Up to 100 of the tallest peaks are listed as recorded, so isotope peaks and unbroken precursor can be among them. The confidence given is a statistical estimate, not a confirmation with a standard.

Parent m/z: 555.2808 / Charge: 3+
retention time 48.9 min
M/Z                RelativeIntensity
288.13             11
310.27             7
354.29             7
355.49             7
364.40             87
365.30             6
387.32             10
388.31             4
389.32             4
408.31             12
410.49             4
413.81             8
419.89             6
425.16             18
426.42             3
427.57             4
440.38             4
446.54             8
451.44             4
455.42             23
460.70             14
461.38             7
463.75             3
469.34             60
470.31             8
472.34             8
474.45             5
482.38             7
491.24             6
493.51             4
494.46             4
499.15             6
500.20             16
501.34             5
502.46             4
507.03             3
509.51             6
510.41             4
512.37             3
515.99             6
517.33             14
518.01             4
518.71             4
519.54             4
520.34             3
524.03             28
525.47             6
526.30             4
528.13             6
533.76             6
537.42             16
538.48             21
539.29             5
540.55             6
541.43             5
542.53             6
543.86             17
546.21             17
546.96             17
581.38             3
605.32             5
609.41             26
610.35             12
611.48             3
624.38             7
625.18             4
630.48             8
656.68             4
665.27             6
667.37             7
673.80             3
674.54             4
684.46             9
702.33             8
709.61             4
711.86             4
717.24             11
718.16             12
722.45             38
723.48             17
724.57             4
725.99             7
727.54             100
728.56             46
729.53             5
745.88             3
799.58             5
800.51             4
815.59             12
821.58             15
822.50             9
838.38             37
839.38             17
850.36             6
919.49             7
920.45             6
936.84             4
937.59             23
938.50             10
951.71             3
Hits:
- TEGYSEGNVPLQTLR (confidence 99%)
PTMs: none | Chemical formula: C71H114N20O26 | Mass error: -0.4 ppm | Cleavages seen: 7 of 14 | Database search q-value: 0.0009 | Order not shown by the fragments: T1-S5, G7-N8, T13-R15
Fragment ions: 727.54 -> y6, 364.40 -> y6++, 469.34 -> b9++, 728.56 -> y6 isotope, 838.38 -> b8, 937.59 -> b9, 538.48 -> b5, 839.38 -> b8 isotope, 517.33 -> y4, 288.13 -> b3 or y2, 938.50 -> b9 isotope, 630.48 -> y5, 413.81 -> y7++, 667.37 -> b6, 539.29 -> b5 isotope, 389.32 -> y3

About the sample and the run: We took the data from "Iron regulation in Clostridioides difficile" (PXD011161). Biological source: Clostridioides difficile 050-P50-2011. Conditions of this sample: material: cells (cytoplasmic proteome); genotype: wild type; treatment: high iron; dose: 15 µM iron; time: exponential growth phase; medium: Clostridium difficile minimal medium (CDMM). Proteins were proteolysed with trypsin. Tandem mass spectra were obtained on LTQ Orbitrap Elite by means of CID fragmentation. Low-resolution MS/MS; allow 0.5 m/z on fragment masses.